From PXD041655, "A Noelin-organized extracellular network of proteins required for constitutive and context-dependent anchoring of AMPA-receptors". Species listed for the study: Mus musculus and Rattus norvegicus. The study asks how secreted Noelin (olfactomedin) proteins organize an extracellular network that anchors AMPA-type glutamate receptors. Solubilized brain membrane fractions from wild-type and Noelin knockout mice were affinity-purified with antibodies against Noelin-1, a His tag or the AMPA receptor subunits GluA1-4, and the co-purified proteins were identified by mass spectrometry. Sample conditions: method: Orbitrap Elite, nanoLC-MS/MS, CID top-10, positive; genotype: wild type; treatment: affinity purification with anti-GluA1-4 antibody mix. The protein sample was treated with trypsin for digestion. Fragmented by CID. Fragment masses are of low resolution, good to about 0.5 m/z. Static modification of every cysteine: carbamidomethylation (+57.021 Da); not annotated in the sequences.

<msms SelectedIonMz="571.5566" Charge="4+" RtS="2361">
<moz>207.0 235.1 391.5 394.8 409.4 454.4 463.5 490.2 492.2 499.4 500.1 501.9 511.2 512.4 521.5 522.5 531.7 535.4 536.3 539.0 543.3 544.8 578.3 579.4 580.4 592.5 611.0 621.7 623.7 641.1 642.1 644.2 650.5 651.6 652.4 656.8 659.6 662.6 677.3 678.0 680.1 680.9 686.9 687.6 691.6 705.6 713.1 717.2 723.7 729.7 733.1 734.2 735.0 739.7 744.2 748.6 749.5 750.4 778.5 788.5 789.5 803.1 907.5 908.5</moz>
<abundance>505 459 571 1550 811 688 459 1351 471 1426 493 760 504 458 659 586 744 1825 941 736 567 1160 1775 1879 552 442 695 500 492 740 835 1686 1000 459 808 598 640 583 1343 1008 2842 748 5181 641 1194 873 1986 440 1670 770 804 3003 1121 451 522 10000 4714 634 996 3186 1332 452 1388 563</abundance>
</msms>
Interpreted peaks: 748.6 = b15++ | 686.9 = y21+++ | 788.5 = y8 | 734.2 = y16++ | 680.1 = b14++ | 578.3 = y6 | 644.2 = y20+++ | 394.8 = y8++ | 677.3 = y14++ | 789.5 = y8 iso1 | 691.6 = y7 | 705.6 = y15++ | 409.4 = b7++ | 652.4 = a6 | 521.5 = y5
Putative peptide: PQKVNIHGGAVSLGHPIGMSGAR
How sure: 0.99
PTMs: none | Formula: C98H163N33O28S | Calculated mass: 2282.2066 Da | Source protein: Acetyl-CoA acetyltransferase, mitochondrial (Acat1, Q8QZT1) | Residues: 368-390 | Species: Mus musculus | Termini: one end was not made by the enzyme | Stretches of unproven order: P1-Q2, V4-H7, A10-G14, M19-R23